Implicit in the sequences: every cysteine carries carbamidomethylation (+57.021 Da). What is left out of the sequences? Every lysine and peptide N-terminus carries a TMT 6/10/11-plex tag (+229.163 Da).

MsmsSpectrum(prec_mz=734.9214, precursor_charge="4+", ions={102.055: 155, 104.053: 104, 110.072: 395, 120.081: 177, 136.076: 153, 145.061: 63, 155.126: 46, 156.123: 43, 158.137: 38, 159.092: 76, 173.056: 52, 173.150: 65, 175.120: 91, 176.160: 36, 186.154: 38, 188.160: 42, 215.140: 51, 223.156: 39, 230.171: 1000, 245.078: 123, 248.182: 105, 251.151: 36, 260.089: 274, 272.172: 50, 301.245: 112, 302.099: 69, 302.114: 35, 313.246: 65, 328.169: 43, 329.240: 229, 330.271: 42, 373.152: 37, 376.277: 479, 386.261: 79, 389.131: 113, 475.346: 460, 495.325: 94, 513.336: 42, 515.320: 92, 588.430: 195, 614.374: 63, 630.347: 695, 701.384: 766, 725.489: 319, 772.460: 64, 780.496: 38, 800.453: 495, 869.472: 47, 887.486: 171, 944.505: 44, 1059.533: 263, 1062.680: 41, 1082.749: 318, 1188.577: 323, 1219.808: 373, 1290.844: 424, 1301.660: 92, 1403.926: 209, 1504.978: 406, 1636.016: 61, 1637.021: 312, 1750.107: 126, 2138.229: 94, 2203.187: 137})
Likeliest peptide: VWDAVSGDELMTLAHKHIVK, probability 99%
Chemical formula: C125[13C]12H221N30[15N]3O35S | Theoretical neutral mass: 2935.6562 Da | Precursor error: +0.1 ppm | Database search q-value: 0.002 | Protein: Serine-threonine kinase receptor-associated protein (STRAP, Q9Y3F4) | Residues: 85-104 | Taxon: Homo sapiens
Fragment assignments: tag ion (230.171), b4 (701.384), b3 (630.347), b5 (800.453), y1 (376.277), y2 (475.346), y7 (1290.844), y9 (1504.978), immonium H (110.072), y6 (1219.808), b9 (1188.577), y4 (725.489), y5 (1082.749), internal SGD (260.089), b8 (1059.533), b1 (329.240), y8 (1403.926), y3 (588.430), b6 (887.486), immonium E (102.055), internal DE (245.078), internal SGDE (389.131), a1 (301.245), immonium M (104.053), internal HK (495.325), b10 (1301.660), b2 (515.320), immonium W (159.092), internal GDE (302.099), a5 (772.460), internal SG (145.061), y10 (1636.016), internal GD (173.056), internal TL (215.140), b6-H2O (869.472), b7 (944.505), internal HI-CO (223.156), internal WDA (373.152), internal HI (251.151), internal WD (302.114)

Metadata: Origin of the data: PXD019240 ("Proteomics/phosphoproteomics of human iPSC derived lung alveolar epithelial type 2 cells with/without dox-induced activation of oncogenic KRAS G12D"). The sample was taken from Homo sapiens. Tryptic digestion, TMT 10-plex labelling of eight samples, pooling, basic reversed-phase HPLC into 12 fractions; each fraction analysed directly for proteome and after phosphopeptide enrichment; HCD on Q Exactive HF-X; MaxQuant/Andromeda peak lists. Sample conditions: strain: iPSC line with NKX2-1 GFP and SFTPC tdTomato reporters; material: iPSC-derived alveolar epithelial type 2 cells; genotype: doxycycline-inducible KRAS G12D in AAVS1; extract: whole proteome; tmt mix: doxycycline vs vehicle. Protein cleavage by trypsin. For these measurements the instrument was Q Exactive HF-X. Fragment peaks have been charge-reduced to 1+ wherever their charge could be determined.